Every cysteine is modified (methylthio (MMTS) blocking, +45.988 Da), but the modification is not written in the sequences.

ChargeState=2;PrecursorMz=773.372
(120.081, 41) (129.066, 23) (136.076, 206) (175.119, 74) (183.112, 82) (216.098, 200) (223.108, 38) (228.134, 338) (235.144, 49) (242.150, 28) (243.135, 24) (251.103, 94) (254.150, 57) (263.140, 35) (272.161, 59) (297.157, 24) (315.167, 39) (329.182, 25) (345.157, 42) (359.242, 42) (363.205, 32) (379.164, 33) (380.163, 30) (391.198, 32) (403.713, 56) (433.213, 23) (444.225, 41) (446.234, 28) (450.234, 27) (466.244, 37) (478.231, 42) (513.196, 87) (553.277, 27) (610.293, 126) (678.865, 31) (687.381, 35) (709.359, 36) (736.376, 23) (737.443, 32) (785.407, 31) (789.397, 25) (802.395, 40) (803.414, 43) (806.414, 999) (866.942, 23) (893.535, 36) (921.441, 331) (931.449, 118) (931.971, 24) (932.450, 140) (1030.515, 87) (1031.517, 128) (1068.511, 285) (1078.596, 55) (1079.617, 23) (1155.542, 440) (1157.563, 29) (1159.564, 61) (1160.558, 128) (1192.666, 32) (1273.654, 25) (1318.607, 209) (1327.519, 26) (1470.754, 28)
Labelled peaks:
y1 +R: 175.119
y3 +YQ: 466.244
y4 +S: 553.277
y5 +G: 610.293
y6 +V: 709.359
y7 +P: 806.414
y7^2: 403.713
y8 +D: 921.441
y9 +F: 1068.511
y10 +S: 1155.542
y11 +Y: 1318.607
b2 +GA: 129.066
b3 +V: 228.134
b4 +Y: 391.198
b5 +S: 478.231
y7-NH3: 789.397
a4: 363.205
a5: 450.234
int YS-CO: 223.108
int VY-CO: 235.144
int YS: 251.103
int PVG: 254.150
int VY: 263.140
int SYQ: 379.164
int YSFD: 513.196
immonium F: 120.081
immonium Y: 136.076
Suggested sequence: GAVYSFDPVGSYQR
Assignment confidence: very strong, 99%
Modified residues: none
Elemental formula: C70H100N18O22
Calculated mass: 1544.7260 Da
Bonds covered: 11 of 13
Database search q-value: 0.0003
Source protein: Proteasome subunit beta type-1 (Psmb1, P18421)
Protein positions: 146-159
Organism: Rattus norvegicus
Order not fixed by the main ion series: G1-A2, Y12-Q13

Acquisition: Sample organism: Rattus norvegicus. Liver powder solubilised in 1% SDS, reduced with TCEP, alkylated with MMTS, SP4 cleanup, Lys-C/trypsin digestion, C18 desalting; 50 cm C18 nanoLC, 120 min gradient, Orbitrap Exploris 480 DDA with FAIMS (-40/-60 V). Sample conditions: strain: BXH6 recombinant inbred; material: liver; genotype: Tuft1 nonsense mutant. Digestion: trypsin. Instrument and fragmentation method: Orbitrap Exploris 480, HCD.